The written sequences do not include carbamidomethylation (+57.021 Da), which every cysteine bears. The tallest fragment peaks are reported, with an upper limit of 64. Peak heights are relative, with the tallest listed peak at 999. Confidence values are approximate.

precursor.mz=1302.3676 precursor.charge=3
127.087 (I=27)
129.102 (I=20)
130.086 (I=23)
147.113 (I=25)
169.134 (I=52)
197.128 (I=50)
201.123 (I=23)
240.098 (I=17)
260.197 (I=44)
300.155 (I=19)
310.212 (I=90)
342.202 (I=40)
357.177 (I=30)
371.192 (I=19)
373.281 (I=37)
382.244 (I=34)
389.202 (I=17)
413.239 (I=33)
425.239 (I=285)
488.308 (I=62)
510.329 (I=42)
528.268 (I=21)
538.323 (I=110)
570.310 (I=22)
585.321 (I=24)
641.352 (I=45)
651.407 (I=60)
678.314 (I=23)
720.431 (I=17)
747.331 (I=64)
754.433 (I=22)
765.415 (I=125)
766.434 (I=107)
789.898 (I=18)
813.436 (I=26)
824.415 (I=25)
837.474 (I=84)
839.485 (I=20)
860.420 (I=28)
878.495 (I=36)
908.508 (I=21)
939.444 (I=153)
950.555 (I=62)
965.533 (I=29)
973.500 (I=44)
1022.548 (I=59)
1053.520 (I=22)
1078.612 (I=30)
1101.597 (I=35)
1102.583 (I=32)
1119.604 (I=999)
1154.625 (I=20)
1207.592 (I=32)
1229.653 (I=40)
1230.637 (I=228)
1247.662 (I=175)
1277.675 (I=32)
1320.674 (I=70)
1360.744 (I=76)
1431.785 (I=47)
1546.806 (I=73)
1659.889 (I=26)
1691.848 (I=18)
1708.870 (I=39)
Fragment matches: 147.113 y1+, 260.197 y2+, 373.281 y3+, 488.308 y4+, 765.415 y6+, 878.495 y7+, 965.533 y8+, 1022.548 y9+, 1119.604 y10+, 1247.662 y11+, 1360.744 y12+, 1431.785 y13+, 1546.806 y14+, 1659.889 y15+, 824.415 b8+, 939.444 b9+, 1207.592 b11+, 1320.674 b12+, 1708.870 b16+, 129.102 y1-H2O+, 130.086 y1-NH3+, 1101.597 y10-H2O+, 1102.583 y10-NH3+, 1229.653 y11-H2O+, 1230.637 y11-NH3+, 357.177 b4-H2O+, 678.314 b7-H2O+, 1691.848 b16-NH3+, 169.134 int PV-CO, 197.128 int PV, 201.123 int SI, 300.155 int IDA, 310.212 int LPV, 342.202 int LDL, 382.244 int PK(carb)I, 389.202 int ISTS, 413.239 int LIDA, 425.239 int PVLD, 538.323 int PVLDL, 651.407 int PVLDLI
Leading candidate: SSSISSFKDPK(carb)ISTSLPVLDLIDAIQPGSINYDLLK 0.99
Chemical formula: C175H286N42O58; Precursor error: +2.3 ppm; Backbone bonds with an ion: 19 of 35; From protein: Plastin-2 (LCP1, P13796); Taxon: Homo sapiens; Observed mass: 3904.081 Da

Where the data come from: The biological source of the sample is Homo sapiens. Conditions of this sample: clinical group: histologically normal; time: adult; material: CD4+ T cells; extract: SDS-PAGE gel protein fractionation; method: gel fractionation, LTQ Orbitrap Velos; fraction: 30. Protein cleavage by trypsin. Fragmentation type: HCD.